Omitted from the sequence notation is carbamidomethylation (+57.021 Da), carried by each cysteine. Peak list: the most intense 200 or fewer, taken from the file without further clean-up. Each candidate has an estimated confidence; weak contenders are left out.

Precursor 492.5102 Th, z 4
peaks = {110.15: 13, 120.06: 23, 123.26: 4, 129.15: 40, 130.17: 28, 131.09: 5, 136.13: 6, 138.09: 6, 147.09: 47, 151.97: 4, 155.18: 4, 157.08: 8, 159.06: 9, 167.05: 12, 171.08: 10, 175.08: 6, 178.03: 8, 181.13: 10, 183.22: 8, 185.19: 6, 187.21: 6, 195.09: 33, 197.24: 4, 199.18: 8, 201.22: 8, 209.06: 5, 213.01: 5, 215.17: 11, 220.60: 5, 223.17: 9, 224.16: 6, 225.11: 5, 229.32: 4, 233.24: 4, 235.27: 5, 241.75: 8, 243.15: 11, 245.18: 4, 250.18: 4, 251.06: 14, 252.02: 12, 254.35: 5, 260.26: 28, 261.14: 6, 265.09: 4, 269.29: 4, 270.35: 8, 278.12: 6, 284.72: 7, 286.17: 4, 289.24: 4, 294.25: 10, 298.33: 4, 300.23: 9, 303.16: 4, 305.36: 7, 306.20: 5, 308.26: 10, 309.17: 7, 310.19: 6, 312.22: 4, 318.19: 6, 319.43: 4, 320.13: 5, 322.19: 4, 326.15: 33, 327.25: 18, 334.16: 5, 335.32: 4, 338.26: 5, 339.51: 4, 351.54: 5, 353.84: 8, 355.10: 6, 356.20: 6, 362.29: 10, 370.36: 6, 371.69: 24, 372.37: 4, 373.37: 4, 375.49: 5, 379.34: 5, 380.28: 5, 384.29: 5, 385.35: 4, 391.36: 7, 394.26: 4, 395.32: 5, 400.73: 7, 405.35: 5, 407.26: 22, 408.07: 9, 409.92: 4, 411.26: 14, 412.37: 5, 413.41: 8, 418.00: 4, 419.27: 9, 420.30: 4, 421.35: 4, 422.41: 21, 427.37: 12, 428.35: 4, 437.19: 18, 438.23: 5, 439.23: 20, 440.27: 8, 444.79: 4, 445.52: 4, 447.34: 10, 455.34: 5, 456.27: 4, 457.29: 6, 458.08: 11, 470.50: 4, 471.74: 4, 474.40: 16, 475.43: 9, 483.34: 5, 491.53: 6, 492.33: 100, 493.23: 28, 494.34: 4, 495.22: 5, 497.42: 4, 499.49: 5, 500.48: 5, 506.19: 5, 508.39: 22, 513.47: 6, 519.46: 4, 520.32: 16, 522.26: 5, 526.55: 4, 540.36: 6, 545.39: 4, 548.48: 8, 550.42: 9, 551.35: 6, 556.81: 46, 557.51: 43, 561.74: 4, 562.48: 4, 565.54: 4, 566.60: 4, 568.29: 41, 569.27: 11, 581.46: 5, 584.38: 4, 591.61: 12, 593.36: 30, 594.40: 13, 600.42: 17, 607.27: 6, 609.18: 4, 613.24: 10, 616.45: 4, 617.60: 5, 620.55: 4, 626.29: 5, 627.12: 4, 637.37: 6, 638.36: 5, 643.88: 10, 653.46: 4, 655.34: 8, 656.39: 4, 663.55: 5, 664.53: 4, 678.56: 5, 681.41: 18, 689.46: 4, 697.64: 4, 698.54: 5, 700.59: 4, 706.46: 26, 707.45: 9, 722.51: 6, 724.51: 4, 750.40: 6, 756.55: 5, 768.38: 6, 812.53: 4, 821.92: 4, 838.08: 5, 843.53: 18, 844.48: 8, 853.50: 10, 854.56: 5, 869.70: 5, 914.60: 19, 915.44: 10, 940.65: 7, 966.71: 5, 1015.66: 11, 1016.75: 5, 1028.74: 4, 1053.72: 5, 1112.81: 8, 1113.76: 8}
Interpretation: MGHIELSSPTAHIWFLK
Estimated confidence: very strong, 99%
Alternative assignments: none close
PTMs: none
Elemental formula: C92H139N23O23S
Error: -0.9 ppm
Share of listed intensity explained: 34%
Backbone bonds with an ion: 14 of 16
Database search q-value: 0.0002
Protein: DNA-directed RNA polymerase subunit beta' (rpoC, P57145)
Residues: 102-118
Peak assignments: 147.09 -> y1, 556.81 -> y9 2+, 568.29 -> b5, 129.15 -> y1-H2O, 326.15 -> b3, 593.36 -> y4, 260.26 -> y2, 706.46 -> y5, 371.69 -> y9 3+, 120.06 -> immonium F, 508.39 -> y8 2+, 407.26 -> y3, 422.41 -> y6 2+, 439.23 -> b4, 914.60 -> y7, 843.53 -> y6, 681.41 -> b6, 600.42 -> y10 2+, 594.40 -> y4 M+1, 110.15 -> immonium H, 1015.66 -> y8, 569.27 -> b5 M+1, 643.88 -> y11 2+, 171.08 -> b2-H2O, 915.44 -> y7 M+1, 707.45 -> y5 M+1, 159.06 -> immonium W, 440.27 -> b4 M+1, 844.48 -> y6 M+1, 750.40 -> b7-H2O, 768.38 -> b7, 1016.75 -> y8 M+1, 700.59 -> y12 2+, 689.46 -> y5-NH3

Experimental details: Material from Buchnera aphidicola str. APS (Acyrthosiphon pisum) was analysed. Buchnera cells isolated from pea aphids, lysed (lysozyme, EDTA, Triton, DNase), pH 10, 5000g spins, 30,000g pellet in TET buffer; SDS-PAGE bands excised; C18 nanoLC-MS/MS on Orbitrap Fusion, HCD; SEQUEST/Proteome Discoverer. Sample conditions: strain: APS (symbiont of Acyrthosiphon pisum); material: Buchnera cells isolated from pea aphids; host: Acyrthosiphon pisum line LSR1, 4th instar. The digesting enzyme was trypsin. Instrument = Orbitrap Fusion. MS2 resolution: low (0.5 m/z tolerance).